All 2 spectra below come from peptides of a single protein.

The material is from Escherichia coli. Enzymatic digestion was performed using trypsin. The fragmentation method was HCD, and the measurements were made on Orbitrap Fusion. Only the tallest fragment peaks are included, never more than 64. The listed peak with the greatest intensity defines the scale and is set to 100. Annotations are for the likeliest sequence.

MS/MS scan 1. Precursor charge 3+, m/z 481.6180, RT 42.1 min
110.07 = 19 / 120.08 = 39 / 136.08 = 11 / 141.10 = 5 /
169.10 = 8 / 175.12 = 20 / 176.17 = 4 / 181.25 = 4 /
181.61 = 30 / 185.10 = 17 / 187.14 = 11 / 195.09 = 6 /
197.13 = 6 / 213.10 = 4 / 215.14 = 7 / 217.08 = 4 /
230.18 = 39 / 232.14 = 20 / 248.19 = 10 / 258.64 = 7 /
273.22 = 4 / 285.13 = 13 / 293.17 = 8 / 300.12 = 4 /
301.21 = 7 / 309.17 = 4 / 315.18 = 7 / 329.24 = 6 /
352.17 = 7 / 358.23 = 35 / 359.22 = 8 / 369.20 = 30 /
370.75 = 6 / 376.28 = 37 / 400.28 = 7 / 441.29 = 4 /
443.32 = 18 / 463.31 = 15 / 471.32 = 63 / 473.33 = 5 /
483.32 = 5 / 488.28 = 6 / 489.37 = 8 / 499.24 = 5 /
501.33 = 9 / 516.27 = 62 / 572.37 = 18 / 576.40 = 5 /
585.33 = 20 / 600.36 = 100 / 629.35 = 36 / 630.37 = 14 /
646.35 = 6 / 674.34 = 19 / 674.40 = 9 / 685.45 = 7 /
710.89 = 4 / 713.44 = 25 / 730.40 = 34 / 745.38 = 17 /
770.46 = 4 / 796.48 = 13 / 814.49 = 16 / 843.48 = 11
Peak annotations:
600.36 → b4+
516.27 → y4+
120.08 → immonium F
629.35 → y5+
730.40 → y6+
369.20 → y3+
713.44 → b5+
175.12 → y1+
232.14 → y2+
110.07 → immonium H
185.10 → y3++
814.49 → b6+
285.13 → int FH
796.48 → b6-H2O+
187.14 → int LT-CO
843.48 → y7+
258.64 → y4++
352.17 → y3-NH3+
215.14 → int LT
315.18 → y5++
197.13 → int LT-H2O
195.09 → int HG
499.24 → y4-NH3+
First choice: (tmt)-AGIELTLFHGR (0.99)

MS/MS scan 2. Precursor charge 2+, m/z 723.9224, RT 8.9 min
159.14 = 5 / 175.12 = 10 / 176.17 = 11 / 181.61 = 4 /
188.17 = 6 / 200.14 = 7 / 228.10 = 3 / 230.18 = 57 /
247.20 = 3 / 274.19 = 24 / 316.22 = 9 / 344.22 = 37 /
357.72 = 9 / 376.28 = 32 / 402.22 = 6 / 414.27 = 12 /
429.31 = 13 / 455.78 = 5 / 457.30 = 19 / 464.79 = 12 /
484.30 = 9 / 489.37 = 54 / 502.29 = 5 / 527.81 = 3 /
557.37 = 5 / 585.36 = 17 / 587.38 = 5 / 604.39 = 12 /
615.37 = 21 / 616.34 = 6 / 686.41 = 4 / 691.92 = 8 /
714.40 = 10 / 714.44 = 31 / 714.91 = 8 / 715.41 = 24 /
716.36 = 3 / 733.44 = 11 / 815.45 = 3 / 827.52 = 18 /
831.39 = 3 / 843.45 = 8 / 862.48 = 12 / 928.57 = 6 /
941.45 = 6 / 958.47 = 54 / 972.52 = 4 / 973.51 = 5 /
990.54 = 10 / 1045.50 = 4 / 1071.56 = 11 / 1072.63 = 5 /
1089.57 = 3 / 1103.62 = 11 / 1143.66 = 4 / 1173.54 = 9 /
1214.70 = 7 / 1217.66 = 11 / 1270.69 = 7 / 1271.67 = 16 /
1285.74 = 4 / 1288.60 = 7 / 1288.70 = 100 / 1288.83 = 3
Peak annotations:
489.37 → y2+
958.47 → b6+
344.22 → b1+
376.28 → y1+
715.41 → precursor-NH3++
457.30 → b2+
585.36 → b3+
429.31 → a2+
604.39 → y3+
862.48 → y5+
1071.56 → b7+
1103.62 → y7+
733.44 → y4+
990.54 → y6+
714.40 → b4+
316.22 → a1+
843.45 → b5+
714.91 → precursor-H2O++
941.45 → b6-NH3+
973.51 → y6-NH3+
557.37 → a3+
686.41 → a4+
972.52 → y6-H2O+
815.45 → a5+
First choice: (tmt)-NLQEEDIK(tmt) (0.99)

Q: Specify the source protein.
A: Phosphoenolpyruvate carboxylase (ppc, Q8X743).

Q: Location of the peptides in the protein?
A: AGIELTLFHGR (571-581), NLQEEDIK (800-807).

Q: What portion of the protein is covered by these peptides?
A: Covered residues: 19/883 (2%).